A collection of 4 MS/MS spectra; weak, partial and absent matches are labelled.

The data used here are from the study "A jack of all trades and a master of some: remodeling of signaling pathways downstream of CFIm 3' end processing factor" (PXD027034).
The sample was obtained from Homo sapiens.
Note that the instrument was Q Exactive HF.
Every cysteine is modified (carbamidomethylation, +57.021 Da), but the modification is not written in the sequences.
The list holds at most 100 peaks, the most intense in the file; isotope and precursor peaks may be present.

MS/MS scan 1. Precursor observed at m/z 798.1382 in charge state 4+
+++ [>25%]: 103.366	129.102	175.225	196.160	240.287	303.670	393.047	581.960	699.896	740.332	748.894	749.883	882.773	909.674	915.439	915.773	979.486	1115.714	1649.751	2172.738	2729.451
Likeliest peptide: unassigned

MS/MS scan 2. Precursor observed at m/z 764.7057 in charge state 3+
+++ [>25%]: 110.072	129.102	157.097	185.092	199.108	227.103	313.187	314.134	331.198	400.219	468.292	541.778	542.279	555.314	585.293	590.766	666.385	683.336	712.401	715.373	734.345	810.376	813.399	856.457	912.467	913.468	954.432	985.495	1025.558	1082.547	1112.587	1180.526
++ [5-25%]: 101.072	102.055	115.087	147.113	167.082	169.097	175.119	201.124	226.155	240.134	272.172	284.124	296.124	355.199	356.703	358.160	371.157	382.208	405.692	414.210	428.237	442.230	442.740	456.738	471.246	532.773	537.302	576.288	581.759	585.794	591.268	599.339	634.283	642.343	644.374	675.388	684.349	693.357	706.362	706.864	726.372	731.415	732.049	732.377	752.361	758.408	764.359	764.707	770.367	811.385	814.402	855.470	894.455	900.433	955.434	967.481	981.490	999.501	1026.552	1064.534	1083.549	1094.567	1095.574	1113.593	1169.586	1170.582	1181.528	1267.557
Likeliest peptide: SPEKIEEVLSPEGSPSKS[Phospho]PSK [0.95]
Intensity explained: 74%
Protein: Gamma-adducin (ADD3, Q9UEY8)
Ions assigned: 147.113 (y1 +K), 331.198 (y3 +PS), 810.376 (y7), 405.692 (y7(2+)), 954.432 (y9 +GS), 1180.526 (y11 +PE), 590.766 (y11(2+)), 1267.557 (y12 +S), 634.283 (y12(2+)), 185.092 (b2 +SP), 314.134 (b3 +E), 442.230 (b4 +K), 555.314 (b5 +I), 813.399 (b7 +EE), 912.467 (b8 +V), 456.738 (b8(2+)), 1025.558 (b9 +L), 1112.587 (b10 +S), 129.102 (y1-18), 313.187 (y3-18), 400.219 (y4-98), 712.401 (y7-98), 356.703 (y7-98(2+)), 856.457 (y9-98), 985.495 (y10-98), 1082.547 (y11-98), 541.778 (y11-98(2+)), 581.759 (y11-18(2+)), 1169.586 (y12-98), 585.293 (y12-98(2+)), 167.082 (b2-18), 296.124 (b3-18), 537.302 (b5-18), 894.455 (b8-18), 1094.567 (b10-18), 157.097 (a2), 732.049 (prec-98(3+)), 764.707 (prec(3+)), 199.108 (int(PE-28)), 201.124 (int(LS)), 227.103 (int(PE)), 284.124 (int(PEG)), 355.199 (int(PEK)), 358.160 (int(EEV)), 371.157 (int(SPEG)), 471.246 (int(IEEV)), 726.372 (int(PEKIEE)), 102.055 (E immonium), 542.279 (y11-98(2+) iso1), 585.794 (y12-98(2+) iso1), 591.268 (y11(2+) iso1), 732.377 (prec-98(3+) iso1), 811.385 (y7 iso1), 814.402 (b7 iso1), 913.468 (b8 iso1), 955.434 (y9 iso1), 1026.552 (b9 iso1), 1083.549 (y11-98 iso1), 1095.574 (b10-18 iso1), 1113.593 (b10 iso1), 1170.582 (y12-98 iso1), 1181.528 (y11 iso1)

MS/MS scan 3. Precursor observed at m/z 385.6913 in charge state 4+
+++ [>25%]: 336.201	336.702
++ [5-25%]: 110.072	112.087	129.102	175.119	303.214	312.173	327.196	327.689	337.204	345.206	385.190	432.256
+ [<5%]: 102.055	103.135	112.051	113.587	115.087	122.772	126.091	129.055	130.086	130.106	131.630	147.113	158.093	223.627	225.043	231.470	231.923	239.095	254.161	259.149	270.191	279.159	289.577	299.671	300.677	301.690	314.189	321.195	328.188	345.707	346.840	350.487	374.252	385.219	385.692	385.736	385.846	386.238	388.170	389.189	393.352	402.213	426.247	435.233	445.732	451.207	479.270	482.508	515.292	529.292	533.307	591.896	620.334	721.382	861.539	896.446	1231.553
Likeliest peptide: no reliable match

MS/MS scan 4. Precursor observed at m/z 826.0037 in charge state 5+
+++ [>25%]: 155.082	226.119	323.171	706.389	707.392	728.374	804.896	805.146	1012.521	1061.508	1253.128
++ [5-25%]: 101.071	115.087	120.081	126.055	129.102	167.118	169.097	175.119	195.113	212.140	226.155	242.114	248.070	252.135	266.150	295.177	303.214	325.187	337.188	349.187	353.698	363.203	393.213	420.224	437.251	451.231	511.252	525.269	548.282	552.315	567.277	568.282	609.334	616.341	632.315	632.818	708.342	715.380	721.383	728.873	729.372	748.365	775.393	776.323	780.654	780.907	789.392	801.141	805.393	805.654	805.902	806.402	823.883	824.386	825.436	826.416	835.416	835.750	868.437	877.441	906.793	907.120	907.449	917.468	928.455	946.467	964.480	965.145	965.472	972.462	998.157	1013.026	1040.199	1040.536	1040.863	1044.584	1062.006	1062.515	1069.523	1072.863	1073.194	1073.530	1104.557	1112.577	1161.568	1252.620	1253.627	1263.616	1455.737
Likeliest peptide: not identified